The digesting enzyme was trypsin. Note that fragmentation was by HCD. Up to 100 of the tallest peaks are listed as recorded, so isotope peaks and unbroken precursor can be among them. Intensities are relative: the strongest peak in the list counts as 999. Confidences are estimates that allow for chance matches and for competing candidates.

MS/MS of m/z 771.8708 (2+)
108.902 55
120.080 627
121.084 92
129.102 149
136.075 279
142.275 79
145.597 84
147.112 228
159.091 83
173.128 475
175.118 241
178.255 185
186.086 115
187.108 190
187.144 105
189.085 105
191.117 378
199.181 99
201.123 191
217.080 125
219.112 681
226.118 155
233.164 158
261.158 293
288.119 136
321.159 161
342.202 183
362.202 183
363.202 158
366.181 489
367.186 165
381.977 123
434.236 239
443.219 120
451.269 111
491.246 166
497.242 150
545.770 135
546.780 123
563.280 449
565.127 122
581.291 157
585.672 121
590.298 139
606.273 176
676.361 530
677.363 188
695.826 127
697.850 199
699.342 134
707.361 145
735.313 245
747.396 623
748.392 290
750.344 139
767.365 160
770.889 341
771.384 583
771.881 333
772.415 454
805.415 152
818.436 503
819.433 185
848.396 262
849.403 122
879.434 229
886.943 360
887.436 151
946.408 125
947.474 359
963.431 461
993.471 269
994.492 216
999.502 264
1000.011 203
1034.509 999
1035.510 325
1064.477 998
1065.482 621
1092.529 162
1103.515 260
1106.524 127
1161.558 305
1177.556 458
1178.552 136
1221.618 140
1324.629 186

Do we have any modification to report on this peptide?
No reportable modification.

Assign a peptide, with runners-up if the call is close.
FAFLTDLEDETNK
Match probability: 0.99

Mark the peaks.
immonium F (120.080), immonium F isotope (121.084), y1-H2O (129.102), y1 (147.112), a2 (191.117), b2 (219.112), y2 (261.158), y3 (362.202), b3 (366.181), b3 isotope (367.186), y4 (491.246), y5 (606.273), y6 (735.313), y7 (848.396), y7 isotope (849.403), y8-NH3 (946.408), y8 (963.431), y9 (1064.477), y9 isotope (1065.482), y10 (1177.556), y10 isotope (1178.552), y11 (1324.629)

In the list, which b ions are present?
b2 and b3.

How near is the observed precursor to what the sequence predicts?
theoretical_mz=771.8698; error=+1.4 ppm.